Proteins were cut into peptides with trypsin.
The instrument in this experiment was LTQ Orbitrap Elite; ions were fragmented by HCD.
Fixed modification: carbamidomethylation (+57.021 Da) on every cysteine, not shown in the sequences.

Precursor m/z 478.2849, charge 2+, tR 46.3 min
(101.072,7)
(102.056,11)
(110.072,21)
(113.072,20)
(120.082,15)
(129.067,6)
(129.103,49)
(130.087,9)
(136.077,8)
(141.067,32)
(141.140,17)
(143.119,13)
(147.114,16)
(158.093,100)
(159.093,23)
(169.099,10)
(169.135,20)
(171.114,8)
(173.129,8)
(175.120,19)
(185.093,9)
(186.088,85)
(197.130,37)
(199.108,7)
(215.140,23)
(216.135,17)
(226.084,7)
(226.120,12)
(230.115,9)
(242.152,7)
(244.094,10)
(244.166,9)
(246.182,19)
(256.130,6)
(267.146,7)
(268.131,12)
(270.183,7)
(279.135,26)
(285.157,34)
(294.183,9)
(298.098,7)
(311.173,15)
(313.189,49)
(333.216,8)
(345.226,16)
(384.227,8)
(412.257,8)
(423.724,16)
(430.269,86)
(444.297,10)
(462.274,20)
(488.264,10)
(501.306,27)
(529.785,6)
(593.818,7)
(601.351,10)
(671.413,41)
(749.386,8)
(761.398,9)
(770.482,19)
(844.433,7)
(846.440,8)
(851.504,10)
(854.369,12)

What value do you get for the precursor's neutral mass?
Subtract 1.00728 from the m/z and multiply the result by 2: 954.555 Da.

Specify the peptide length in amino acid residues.
Length: 10 residues.

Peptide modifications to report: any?
Nope.

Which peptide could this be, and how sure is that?
NAVGLAPSKV [secure]

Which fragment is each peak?
y_2 +KV	246.182
y_3 +S	333.216
y_4 +P	430.269
y_5 +A	501.306
y_7 +GL	671.413
y_8 +V	770.482
b_2 +NA	186.088
b_3 +V	285.157
y_4-18	412.257
y_5-18(2+)	242.152
b_3-18	267.146
b_3-17	268.131
a_2	158.093
internal APS	256.130
internal VGL	270.183
internal PSK	313.189
internal APSK	384.227

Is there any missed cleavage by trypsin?
1 missed: after K9.

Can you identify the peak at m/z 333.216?
The ion y_3 accounts for m/z 333.216: the last 3 residues (SKV), charge 1+.

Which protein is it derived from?
Aspartate protease (APR1, Q59U59), residues 410 to 419.